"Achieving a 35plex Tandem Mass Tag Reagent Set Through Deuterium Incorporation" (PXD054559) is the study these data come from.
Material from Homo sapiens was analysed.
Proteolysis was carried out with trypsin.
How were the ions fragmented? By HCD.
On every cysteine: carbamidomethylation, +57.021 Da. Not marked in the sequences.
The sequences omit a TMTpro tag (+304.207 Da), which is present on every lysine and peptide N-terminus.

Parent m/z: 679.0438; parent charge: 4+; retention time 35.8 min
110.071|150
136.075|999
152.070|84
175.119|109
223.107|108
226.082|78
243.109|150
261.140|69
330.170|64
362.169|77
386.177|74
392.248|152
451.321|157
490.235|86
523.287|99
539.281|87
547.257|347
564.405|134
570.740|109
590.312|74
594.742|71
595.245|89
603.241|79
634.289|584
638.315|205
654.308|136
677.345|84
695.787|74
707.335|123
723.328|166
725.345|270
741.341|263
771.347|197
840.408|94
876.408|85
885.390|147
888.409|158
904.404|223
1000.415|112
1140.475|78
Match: SM(+15.99)DSYLNQSYGM(+15.99)DNHSGGGGGSR
ID confidence: confident
Chemical formula: C102[13C]7H166N32[15N]2O43S2; Bond coverage: 12 of 22; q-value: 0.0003; Protein match: DBIRD complex subunit ZNF326 (ZNF326, Q5BKZ1); Protein positions: 48-70; Measured neutral mass: 2712.146 Da
Assignments: 136.08 (immonium Y), 634.29 (y8+), 547.26 (y7+), 741.34 (b4+), 904.40 (b5+), 771.35 (y9+), 723.33 (b4-H2O+), 392.25 (b1+), 243.11 (int. NQ), 110.07 (immonium H), 885.39 (y10+), 654.31 (b3+), 1000.42 (y11+), 175.12 (y1+), 840.41 (b5-CH4SO+), 539.28 (b2+), 490.24 (y6+), 876.41 (a5+), 677.35 (b4-CH4SO+), 1140.48 (y13-CH4SO+), 386.18 (y9++), 590.31 (b3-CH4SO+)